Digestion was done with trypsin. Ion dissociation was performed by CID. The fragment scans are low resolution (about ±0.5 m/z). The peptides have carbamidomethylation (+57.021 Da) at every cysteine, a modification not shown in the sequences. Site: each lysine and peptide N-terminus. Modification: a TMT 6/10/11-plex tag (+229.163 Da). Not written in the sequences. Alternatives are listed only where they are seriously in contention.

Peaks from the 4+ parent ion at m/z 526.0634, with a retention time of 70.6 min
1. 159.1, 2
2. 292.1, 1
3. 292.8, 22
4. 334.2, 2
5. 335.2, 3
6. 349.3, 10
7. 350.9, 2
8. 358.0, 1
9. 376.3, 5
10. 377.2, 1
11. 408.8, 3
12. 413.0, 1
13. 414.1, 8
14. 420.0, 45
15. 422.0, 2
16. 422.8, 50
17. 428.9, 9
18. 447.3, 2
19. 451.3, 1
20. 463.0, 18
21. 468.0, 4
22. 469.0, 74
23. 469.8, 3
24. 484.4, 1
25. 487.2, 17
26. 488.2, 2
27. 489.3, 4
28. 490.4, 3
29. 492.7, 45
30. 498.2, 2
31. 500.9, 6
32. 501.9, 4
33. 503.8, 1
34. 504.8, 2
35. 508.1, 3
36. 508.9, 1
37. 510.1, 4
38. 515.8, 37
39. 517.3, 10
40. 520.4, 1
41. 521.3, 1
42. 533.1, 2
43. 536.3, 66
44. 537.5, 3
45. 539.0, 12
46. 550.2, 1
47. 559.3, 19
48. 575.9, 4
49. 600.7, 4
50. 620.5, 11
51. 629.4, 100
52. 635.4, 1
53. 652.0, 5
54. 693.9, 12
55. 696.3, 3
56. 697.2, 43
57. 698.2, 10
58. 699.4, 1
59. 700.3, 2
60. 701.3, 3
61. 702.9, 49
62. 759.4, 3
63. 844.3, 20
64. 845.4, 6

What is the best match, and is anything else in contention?
#1 GSIPIFWSQRPNLK (prob. 0.99)

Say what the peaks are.
y1: 376.3
y2: 489.3
y4: 700.3
y5(2+): 428.9
y6(2+): 492.7
y7(2+): 536.3
y8(2+): 629.4
y8(3+): 420.0
y9(2+): 702.9
y9(3+): 469.0
y10(2+): 759.4
y11(3+): 539.0
b3: 487.2
b4(2+): 292.8
b5: 697.2
b5(2+): 349.3
b6: 844.3
b6(2+): 422.8
b7(2+): 515.8
b8(2+): 559.3
b10(2+): 701.3
y9-H2O(2+): 693.9
y9-H2O(3+): 463.0
y8-H2O(2+) or y8-NH3(2+): 620.5
imm W: 159.1
y1+i: 377.2
b3+i: 488.2
b5+i: 698.2
b6+i: 845.4

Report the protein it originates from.
Phosphatidylinositol-3-phosphatase SAC1 (Sacm1l, Q9EP69), residues 258 to 271.

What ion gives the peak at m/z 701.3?
m/z 701.3 is labelled b10(2+), which refers to the first 10 residues (GSIPIFWSQR), charge 2+.

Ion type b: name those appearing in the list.
b3, b4, b5, b6, b7, b8 and b10.